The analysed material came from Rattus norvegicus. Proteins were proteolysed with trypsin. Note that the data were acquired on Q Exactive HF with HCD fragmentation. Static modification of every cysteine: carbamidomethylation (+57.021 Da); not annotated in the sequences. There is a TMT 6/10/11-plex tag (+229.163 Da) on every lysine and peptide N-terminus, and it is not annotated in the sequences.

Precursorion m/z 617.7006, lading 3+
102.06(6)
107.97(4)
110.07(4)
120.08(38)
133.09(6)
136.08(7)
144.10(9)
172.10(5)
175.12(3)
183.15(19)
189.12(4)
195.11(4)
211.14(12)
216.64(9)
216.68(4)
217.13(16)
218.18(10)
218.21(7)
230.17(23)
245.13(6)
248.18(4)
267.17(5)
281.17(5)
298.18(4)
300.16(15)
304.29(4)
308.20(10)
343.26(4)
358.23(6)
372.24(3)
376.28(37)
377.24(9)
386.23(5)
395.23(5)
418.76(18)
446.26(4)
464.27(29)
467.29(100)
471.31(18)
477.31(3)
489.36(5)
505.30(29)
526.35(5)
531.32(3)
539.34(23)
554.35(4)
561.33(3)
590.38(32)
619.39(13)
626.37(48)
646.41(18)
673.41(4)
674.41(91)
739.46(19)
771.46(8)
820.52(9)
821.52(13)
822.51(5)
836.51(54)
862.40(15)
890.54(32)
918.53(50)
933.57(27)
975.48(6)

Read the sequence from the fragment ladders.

Neutral mass 1850.080 Da (precursor m/z 617.7006, 3+).

Reading from the C-terminal end, the y series starts at water plus a proton (19.018):
y1 376.28: +357.26 = K(+229.16)
y2 539.34: +163.06 = Y
y3 626.37: +87.03 = S
y4 739.46: +113.09 = L/I
y5 836.51: +97.05 = P
y6 933.57: +97.06 = P
From the final y ion to the whole peptide (MH+): 917.52 = a gap (residues unknown)

The b ions, taken from the N-terminus, build up from a proton (1.007):
b1 377.24: +376.23 = F with the terminal +229.16
b2 464.27: +87.03 = S
b3 561.33: +97.06 = P
b4 674.41: +113.08 = L/I
b5 771.46: +97.05 = P
b6 918.53: +147.07 = F

Spectrum assigned to FSPIPFPPLSYK (calc. 1850.075 Da). These steps cannot tell L from I.

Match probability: 99%
Assigned peaks: y6^2 467.29; b4 674.41; y5 836.51; b6 918.53; y3 626.37; imm(F) 120.08; y1 376.28; a6 890.54; b2 464.27; y6 933.57; whole tag 230.17; y2 539.34; int PI-28 183.15; y4 739.46; y5^2 418.76; a4 646.41; int PF-28 217.13; int PI 211.14; int PIP 308.20; b1 377.24; b5 771.46; imm(Y) 136.08; int PF 245.13; int SPIP 395.23; int SPI 298.18; int PP 195.11; b2-18 446.26; b3 561.33